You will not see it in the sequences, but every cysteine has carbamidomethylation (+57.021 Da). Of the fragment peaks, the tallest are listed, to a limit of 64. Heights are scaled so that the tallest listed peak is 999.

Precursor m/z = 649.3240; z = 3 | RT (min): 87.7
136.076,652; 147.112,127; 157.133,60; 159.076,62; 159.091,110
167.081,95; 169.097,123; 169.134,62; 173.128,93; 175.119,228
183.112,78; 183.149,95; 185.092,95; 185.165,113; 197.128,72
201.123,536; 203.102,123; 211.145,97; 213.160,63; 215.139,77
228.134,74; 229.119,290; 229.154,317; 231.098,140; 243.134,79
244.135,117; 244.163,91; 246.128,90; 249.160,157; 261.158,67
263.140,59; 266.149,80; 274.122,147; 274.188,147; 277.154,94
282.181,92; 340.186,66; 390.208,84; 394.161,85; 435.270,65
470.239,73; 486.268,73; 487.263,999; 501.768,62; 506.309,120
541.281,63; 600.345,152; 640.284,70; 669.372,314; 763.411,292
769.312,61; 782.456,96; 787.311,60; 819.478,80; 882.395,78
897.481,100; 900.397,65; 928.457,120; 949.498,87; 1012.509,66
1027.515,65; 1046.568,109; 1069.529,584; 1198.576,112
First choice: TEYTYELPSVYIPSAGR, probability 0.99
Mods: none
Elemental formula: C89H132N20O29
Error: +1.7 ppm
Protein: Spindle pole protein (GL50803_007031, A8BCS1)
Position in protein: 333-349
Taxon: Giardia intestinalis
Precursor neutral mass: 1944.950 Da
Order not fixed by the main ion series: T1-E2, T4-E6, S9-V10, S14-G16
Fragment annotation: 487.263 is y5, 136.076 is imm. Y, 763.411 is y7, 175.119 is y1, 600.345 is y6, 231.098 is b2, 203.102 is a2, 244.135 is y5²⁺, 1046.568 is y10, 949.498 is y9, 394.161 is b3, 390.208 is y4, 882.395 is b7-H2O, 470.239 is y5-NH3, 340.186 is int(ELP), 900.397 is b7, 769.312 is b6-H2O, 787.311 is b6

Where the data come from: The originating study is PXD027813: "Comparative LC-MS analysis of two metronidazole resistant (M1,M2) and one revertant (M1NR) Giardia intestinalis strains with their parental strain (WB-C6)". The sample was obtained from Giardia lamblia ATCC 50803. Proteolysis: trypsin. Instrument and fragmentation method: Q Exactive Plus, HCD.